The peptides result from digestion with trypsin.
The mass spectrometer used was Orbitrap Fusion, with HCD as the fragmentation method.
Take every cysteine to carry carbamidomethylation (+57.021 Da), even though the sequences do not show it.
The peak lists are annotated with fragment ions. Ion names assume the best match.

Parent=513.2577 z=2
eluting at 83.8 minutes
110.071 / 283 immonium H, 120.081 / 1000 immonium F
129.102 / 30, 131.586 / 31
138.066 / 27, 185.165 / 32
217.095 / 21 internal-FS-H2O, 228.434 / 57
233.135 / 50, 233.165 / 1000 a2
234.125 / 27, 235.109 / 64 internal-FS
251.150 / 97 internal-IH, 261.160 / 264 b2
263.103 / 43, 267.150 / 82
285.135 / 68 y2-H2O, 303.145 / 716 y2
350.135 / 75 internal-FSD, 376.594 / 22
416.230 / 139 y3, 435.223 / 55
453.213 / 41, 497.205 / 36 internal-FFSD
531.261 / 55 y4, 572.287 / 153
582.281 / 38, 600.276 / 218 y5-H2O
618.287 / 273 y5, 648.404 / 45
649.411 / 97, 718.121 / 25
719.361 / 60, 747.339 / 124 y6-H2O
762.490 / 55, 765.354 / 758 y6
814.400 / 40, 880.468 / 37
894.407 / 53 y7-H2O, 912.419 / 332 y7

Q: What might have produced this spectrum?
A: {"IFFSDIHF": "99%"}

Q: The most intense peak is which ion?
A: m/z 233.165 = a2; the first 2 residues (IF), charge 1+, minus CO.

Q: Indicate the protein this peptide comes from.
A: Prolow-density lipoprotein receptor-related protein 1 (Lrp1, G3V928), residues 2256 to 2263.

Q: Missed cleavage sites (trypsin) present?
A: Zero missed sites.

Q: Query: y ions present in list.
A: y2, y3, y4, y5, y6 and y7.